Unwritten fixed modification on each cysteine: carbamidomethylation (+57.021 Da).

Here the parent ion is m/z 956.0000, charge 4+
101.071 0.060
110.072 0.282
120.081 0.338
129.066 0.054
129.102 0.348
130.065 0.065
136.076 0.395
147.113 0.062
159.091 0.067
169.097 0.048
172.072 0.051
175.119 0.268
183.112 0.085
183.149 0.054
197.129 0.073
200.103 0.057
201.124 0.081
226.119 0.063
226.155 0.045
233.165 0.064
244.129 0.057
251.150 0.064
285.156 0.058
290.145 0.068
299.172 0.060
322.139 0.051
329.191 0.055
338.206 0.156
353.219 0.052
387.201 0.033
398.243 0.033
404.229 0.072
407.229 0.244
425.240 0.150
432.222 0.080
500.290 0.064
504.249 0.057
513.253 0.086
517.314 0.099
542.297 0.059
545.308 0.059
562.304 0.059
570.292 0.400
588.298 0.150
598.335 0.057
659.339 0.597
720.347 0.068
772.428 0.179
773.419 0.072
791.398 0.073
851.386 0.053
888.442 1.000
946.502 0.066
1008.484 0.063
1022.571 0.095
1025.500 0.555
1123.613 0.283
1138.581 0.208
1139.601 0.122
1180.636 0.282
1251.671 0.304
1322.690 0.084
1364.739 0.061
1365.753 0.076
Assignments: immonium Q (101.071) | immonium H (110.072) | immonium Y (136.076) | y1+ (175.119) | y2+ (290.145) | SYA internal (322.139) | y9-H2O++ (504.249) | y9++ (513.253) | y6+ (720.347) | y7+ (791.398) | y8+ (888.442) | y9-NH3+ (1008.484) | y9+ (1025.500) | y10+ (1138.581) | y11+ (1251.671) | y12+ (1322.690)
Call: ILAHSIEHNQHIEESRQLLSYALIHPATSLEDR [probable, 90%]
PTMs: none; Precursor mass error: +1.4 ppm; Matched intensity: 40%; Cleavages seen: 9 of 32; Source protein: Protein Smaug homolog 1 (SAMD4A, Q9UPU9); Protein positions: 108-140; Species: Homo sapiens; Residues whose order the peaks leave open: I1-Y21, T28-E31

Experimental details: The sample material stems from Homo sapiens. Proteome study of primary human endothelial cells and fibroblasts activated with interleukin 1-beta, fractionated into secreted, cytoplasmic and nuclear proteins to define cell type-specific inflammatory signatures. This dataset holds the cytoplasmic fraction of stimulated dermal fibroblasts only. Proteins were subjected to digestion with trypsin. MS/MS fragmentation: HCD.